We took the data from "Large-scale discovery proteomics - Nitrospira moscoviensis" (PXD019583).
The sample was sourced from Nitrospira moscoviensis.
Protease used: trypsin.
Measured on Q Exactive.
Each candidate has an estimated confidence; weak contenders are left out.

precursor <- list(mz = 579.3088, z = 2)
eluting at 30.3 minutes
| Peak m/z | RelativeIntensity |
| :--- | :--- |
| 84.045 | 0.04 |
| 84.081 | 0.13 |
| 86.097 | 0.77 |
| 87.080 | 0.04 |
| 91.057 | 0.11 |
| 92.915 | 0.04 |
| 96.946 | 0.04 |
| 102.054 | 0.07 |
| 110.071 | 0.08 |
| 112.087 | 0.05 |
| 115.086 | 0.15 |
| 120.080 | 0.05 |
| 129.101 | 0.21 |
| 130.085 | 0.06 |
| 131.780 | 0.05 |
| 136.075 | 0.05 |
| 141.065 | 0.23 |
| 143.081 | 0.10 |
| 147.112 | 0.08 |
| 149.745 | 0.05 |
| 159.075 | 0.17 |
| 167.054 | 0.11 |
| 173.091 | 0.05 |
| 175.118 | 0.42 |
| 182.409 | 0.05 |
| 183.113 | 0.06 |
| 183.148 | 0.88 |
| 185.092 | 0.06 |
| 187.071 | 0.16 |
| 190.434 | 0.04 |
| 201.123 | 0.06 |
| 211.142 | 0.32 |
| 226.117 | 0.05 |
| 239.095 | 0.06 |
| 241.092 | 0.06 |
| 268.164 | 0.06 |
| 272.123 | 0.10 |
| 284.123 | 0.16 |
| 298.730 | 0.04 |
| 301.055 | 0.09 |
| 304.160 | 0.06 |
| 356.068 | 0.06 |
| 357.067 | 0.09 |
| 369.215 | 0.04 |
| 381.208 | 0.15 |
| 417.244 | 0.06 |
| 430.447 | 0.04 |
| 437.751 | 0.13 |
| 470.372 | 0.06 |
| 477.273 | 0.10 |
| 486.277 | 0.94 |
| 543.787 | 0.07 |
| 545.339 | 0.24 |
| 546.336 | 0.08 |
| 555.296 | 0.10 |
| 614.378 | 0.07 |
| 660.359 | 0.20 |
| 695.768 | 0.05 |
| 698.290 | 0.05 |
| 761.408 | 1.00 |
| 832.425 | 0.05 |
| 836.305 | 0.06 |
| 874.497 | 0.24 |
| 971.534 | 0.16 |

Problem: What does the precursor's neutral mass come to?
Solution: Applying (m/z − 1.00728) × 2 yields 1156.603 Da.

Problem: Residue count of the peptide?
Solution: Length: 10 residues.

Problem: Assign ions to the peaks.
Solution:
- 175.118: y1 +R
- 304.160: y2 +E
- 417.244: y3 +I
- 545.339: y4 +K
- 660.359: y5 +D
- 761.408: y6 +T
- 381.208: y6(2+)
- 874.497: y7 +I
- 437.751: y7(2+)
- 971.534: y8 +P
- 486.277: y8(2+)
- 543.787: y9(2+) +D
- 187.071: b2 +AD
- 284.123: b3 +P
- 477.273: y8-H2O(2+)
- 159.075: a2
- 183.148: internal-PI-CO
- 211.142: internal-PI
- 84.045: immonium E-H2O
- 84.081: immonium K-NH3
- 86.097: immonium L/I
- 102.054: immonium E
- 112.087: immonium R-NH3

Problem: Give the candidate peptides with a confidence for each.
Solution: ADPITDKIER (almost certain)

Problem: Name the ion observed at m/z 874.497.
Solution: m/z: 874.497 | Ion: y7 | Description: the last 7 residues (ITDKIER), charge 1+